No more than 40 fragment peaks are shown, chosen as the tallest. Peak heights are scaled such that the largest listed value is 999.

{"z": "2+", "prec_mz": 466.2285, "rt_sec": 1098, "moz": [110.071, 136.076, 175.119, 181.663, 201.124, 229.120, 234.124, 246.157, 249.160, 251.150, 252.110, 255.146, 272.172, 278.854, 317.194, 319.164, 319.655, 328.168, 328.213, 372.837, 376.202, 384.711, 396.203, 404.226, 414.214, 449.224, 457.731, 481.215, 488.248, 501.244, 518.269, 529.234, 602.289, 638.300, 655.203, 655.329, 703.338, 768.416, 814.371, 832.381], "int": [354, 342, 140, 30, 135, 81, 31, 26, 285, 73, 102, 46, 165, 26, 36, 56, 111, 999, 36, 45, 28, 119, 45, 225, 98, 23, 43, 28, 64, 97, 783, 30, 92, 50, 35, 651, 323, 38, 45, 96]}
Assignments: 175.119 -> y1 +R, 272.172 -> y2 +P, 488.248 -> y4 +SE, 602.289 -> y5 +N, 703.338 -> y6 +T, 832.381 -> y7 +E, 229.120 -> b2 +VE, 255.146 -> y2-NH3, 814.371 -> y7-H2O, 201.124 -> a2
Match: VETNSEPR - confident
Mass error: +1.9 ppm
Matched intensity: 20%
Bonds covered: 6 of 7
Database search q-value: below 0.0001
Protein match: Uncharacterized protein (Rv0613c, I6Y897)
Taxon: Mycobacterium tuberculosis
Stretches of unproven order: S5-E6

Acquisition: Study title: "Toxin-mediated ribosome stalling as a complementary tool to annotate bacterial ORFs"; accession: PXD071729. The biological source of the sample is Mycobacterium tuberculosis H37Rv. The protease used was trypsin. Instrument | Orbitrap Eclipse.